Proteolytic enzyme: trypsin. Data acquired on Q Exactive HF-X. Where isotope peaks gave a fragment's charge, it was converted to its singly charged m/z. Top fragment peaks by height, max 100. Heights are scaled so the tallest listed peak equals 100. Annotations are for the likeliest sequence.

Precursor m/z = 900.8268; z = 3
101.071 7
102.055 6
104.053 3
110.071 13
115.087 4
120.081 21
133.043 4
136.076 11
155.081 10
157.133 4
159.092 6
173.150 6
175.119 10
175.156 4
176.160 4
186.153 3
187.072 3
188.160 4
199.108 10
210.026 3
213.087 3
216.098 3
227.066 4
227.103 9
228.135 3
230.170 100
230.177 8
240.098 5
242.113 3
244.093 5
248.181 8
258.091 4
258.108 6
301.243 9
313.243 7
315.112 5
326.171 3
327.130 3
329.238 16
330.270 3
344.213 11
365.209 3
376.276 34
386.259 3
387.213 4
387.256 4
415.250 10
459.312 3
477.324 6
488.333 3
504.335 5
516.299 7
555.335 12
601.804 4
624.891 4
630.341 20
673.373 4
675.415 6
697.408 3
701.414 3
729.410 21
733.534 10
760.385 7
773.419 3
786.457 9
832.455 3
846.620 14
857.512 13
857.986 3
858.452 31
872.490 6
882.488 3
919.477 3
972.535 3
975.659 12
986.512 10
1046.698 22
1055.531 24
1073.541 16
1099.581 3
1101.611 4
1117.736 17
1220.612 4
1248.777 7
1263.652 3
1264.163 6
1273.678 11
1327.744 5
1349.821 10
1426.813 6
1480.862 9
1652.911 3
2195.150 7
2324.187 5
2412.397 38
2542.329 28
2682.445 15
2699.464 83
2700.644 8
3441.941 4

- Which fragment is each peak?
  [(101.07, "imm(Q)"), (102.06, "imm(E)"), (104.05, "imm(M)"), (120.08, "imm(F)"), (230.17, "cleaved tag"), (344.21, "b1"), (376.28, "y1"), (387.26, "a2"), (415.25, "b2"), (488.33, "y4++"), (516.30, "b3"), (624.89, "y7++"), (630.34, "b4"), (675.42, "y8++"), (701.41, "a5"), (729.41, "b5"), (733.53, "y2"), (846.62, "y3"), (857.99, "y11++"), (858.45, "b6"), (975.66, "y4"), (986.51, "b7"), (1046.70, "y5"), (1055.53, "b8-H2O"), (1073.54, "b8"), (1117.74, "y6"), (1220.61, "b9"), (1248.78, "y7"), (1349.82, "y8"), (1480.86, "y9")]

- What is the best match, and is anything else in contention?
    [TMT6plex]-NATNVEQSFMTMAAEIK[TMT6plex]K[TMT6plex], 99%

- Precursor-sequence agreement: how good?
  Compared with the calculated m/z (900.8271), the error amounts to -0.3 ppm.

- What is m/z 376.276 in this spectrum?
  m/z 376.276 is labelled y1, which refers to the last residue (K), charge 1+.

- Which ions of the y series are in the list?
  y1, y2, y3, y4, y5, y6, y7, y8, y9 and y11.